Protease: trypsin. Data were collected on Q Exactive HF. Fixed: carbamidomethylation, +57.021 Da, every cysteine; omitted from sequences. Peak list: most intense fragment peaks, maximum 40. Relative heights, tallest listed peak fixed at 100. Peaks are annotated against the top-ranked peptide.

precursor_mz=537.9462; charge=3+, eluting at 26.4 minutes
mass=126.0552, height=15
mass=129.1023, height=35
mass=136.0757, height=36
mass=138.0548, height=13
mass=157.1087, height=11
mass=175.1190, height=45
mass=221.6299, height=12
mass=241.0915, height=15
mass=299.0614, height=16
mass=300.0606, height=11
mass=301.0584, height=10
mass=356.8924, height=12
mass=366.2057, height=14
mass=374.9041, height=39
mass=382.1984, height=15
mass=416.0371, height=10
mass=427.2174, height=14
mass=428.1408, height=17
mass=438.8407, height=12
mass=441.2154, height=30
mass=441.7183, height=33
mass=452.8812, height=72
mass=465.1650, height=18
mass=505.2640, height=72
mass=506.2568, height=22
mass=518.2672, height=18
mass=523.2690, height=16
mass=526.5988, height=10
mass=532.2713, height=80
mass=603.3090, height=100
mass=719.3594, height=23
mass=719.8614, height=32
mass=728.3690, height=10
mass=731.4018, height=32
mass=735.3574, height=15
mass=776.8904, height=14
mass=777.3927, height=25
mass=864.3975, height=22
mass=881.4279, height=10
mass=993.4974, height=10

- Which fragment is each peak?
  - 175.1190: y(1)
- 506.2568: y(4)
- 603.3090: y(5)
- 731.4018: y(6)
- 366.2057: y(6)++
- 728.3690: y(11)++
- 157.1087: b(2)++
- 221.6299: b(3)++
- 881.4279: b(6)
- 441.2154: b(6)++
- 505.2640: b(7)++
- 719.3594: b(11)++
- 735.3574: b(5)-NH3
- 864.3975: b(6)-NH3
- 532.2713: precursor-NH3+++
- 136.0757: imm Y
- 441.7183: b(6)++ isotope
- 719.8614: b(11)++ isotope

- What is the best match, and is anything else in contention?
  RREFYEKPTTER
Posterior probability: 99%

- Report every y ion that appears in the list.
  y1, y4, y5, y6 and y11.

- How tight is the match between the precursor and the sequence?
  The error is +0.2 ppm, given a calculated m/z of 537.9461.

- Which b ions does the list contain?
  b2, b3, b6, b7 and b11.

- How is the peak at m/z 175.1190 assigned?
  The peak at m/z 175.1190 is y(1): the last residue (R), charge 1+.